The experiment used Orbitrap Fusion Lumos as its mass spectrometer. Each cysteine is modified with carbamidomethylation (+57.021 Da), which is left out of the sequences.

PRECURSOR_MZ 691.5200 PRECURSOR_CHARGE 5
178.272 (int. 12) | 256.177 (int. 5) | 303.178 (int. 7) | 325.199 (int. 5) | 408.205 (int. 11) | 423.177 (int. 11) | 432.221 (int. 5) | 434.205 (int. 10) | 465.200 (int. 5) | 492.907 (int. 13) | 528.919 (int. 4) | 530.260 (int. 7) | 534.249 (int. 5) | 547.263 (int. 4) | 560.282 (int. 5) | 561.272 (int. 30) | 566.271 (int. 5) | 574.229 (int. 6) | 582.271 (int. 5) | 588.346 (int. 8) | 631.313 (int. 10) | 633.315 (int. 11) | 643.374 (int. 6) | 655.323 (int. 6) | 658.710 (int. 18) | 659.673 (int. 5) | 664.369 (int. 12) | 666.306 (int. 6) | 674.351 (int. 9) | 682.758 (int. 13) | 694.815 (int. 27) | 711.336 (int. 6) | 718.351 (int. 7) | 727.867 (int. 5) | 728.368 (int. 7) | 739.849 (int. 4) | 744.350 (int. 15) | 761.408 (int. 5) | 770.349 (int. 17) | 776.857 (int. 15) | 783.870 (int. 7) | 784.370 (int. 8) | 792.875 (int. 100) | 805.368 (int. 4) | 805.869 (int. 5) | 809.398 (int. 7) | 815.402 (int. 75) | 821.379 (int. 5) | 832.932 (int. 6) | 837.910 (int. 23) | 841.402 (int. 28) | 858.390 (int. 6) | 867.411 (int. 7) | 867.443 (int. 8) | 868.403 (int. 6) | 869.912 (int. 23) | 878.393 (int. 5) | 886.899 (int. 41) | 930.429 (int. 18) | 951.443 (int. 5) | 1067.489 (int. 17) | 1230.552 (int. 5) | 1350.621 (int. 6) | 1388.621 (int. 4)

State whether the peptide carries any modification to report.
Yes, the peptide has phosphorylation on S3.

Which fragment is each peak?
b2	256.177
y3	303.178
b3-H3PO4	325.199
y8++	408.205
b3	423.177
y4	432.221
y15+++	528.919
y10++	534.249
y5	560.282
y16+++	561.272
y6	631.313
b5	633.315
internal PVGTYH	655.323
y12++	666.306
y13++	694.815
b12++	711.336
y7	718.351
b13-H3PO4++	727.867
b13-H3PO4++ iso1	728.368
y14++	744.350
b6	761.408
b13++	776.857
y15-H2O++	783.870
y15-NH3++	784.370
y15++	792.875
b14-H3PO4++	809.398
y8	815.402
b15-H3PO4++	837.910
y16++	841.402
b14++	858.390
y17++	869.912
b15-NH3++	878.393
b15++	886.899
y9	930.429
y18++	951.443
y10	1067.489
y11	1230.552
y13	1388.621

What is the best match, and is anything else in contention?
VRS(ph)PLKNDKDGMMYGPPVGTYHDPSAQEAGR
Reliability: 99%

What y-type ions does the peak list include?
y3, y4, y5, y6, y7, y8, y9, y10, y11, y12, y13, y14, y15, y16, y17 and y18.

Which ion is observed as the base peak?
m/z 792.875 is labelled y15++, which refers to the last 15 residues (PVGTYHDPSAQEAGR), charge 2+.

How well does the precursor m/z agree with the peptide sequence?
m/z calculated: 691.5201. Resulting error: -0.2 ppm.